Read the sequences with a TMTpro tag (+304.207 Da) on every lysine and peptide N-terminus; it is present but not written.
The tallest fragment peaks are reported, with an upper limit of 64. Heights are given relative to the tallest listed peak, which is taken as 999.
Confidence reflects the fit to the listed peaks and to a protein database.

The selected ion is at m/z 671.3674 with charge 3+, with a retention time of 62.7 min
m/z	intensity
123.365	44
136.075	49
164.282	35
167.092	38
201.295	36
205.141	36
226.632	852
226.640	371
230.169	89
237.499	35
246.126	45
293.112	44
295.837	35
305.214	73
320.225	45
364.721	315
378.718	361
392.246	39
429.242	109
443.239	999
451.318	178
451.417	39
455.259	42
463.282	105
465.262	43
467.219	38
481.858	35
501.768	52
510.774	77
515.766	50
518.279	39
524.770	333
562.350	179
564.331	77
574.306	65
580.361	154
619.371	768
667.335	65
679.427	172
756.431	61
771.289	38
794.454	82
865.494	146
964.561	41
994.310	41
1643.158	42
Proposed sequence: SAVGHEYVADVEK
Probability correct: 99%
Formula: C77[13C]14H144N18[15N]4O28
Theoretical neutral mass: 2011.0872 Da
Intensity explained: 60%
Source protein: Hematopoietic lineage cell-specific protein (Hcls1, P49710)
Location: 97-109
Residues whose order the peaks leave open: none
Explained peaks: 136.075 [Y immonium], 293.112 [EY internal], 305.214 [cleaved tag], 378.718 [b(5) 2+], 392.246 [b(1)], 443.239 [b(6) 2+], 451.318 [y(1)], 463.282 [b(2)], 515.766 [b(7)-H2O 2+], 524.770 [b(7) 2+], 562.350 [b(3)], 574.306 [b(8) 2+], 580.361 [y(2)], 619.371 [b(4)], 667.335 [b(10) 2+], 679.427 [y(3)], 756.431 [b(5)], 794.454 [y(4)], 865.494 [y(5)], 964.561 [y(6)]

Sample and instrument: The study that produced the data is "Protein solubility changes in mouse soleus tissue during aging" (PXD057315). The biological material was derived from Mus musculus. Conditions of this sample: run type: fraction series; material: soleus muscle; fraction: 54. Digestion: trypsin. The fragmentation method was HCD, and the measurements were made on Orbitrap Exploris 480.